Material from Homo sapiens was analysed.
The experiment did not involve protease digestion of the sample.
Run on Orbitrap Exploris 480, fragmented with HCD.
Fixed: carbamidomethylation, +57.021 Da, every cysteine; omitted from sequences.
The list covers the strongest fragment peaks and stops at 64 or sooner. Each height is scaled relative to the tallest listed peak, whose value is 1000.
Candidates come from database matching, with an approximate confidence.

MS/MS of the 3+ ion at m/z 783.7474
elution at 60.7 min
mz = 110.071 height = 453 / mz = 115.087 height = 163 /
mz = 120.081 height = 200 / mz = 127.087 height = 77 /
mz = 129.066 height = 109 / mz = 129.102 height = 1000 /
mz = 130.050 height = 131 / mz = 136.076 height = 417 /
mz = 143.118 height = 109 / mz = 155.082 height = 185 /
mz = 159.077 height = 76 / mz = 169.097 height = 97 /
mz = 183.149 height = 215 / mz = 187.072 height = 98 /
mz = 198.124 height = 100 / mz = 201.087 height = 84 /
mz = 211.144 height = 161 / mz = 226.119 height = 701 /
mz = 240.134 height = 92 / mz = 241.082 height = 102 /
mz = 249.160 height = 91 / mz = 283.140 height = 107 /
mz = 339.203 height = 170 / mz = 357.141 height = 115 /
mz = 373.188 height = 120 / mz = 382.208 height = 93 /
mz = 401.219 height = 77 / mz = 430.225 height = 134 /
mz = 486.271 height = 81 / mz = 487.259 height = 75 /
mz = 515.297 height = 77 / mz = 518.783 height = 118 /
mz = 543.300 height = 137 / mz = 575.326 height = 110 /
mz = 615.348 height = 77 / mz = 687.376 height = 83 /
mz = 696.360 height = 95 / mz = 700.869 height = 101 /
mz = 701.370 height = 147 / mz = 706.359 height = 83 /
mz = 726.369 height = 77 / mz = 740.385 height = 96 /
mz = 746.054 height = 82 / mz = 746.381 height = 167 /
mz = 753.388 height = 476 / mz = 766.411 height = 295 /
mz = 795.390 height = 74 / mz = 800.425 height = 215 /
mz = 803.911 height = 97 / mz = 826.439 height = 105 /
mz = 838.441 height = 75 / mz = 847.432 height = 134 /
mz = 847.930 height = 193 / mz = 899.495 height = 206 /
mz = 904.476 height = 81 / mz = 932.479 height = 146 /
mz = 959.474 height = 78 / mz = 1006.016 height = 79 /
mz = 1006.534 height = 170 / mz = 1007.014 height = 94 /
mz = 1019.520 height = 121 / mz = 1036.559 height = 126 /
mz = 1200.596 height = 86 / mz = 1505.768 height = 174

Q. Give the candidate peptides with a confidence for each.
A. LPQFGISTPGSDLHVNAKGPQVS
Estimated confidence: 99%

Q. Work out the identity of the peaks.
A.
226.119	internal-PQ
753.388	y15(2+)
110.071	immonium H
766.411	b15-H2O(2+)
183.149	a2
800.425	y8
899.495	y9
120.081	immonium F
847.930	y17(2+) iso1
155.082	internal-PG
1505.768	y15
339.203	b3
746.381	y22(3+) iso1
211.144	b2
932.479	y19(2+)
543.300	b5
847.432	y17(2+)
430.225	y4
1036.559	y10
1019.520	y10-NH3
373.188	internal-PQF
518.783	y10(2+)
357.141	internal-PGSD
575.326	y11(2+)
283.140	internal-GPQ
826.439	b8-H2O
198.124	internal-PQ-CO
803.911	y16(2+)
696.360	y14-NH3(2+)
382.208	internal-GPQV
1200.596	b12
746.054	y22(3+)
486.271	b4
1006.016	y20(2+)
127.087	internal-PG-CO
515.297	a5
615.348	y6
726.369	b7-NH3
487.259	y5
795.390	y16-NH3(2+)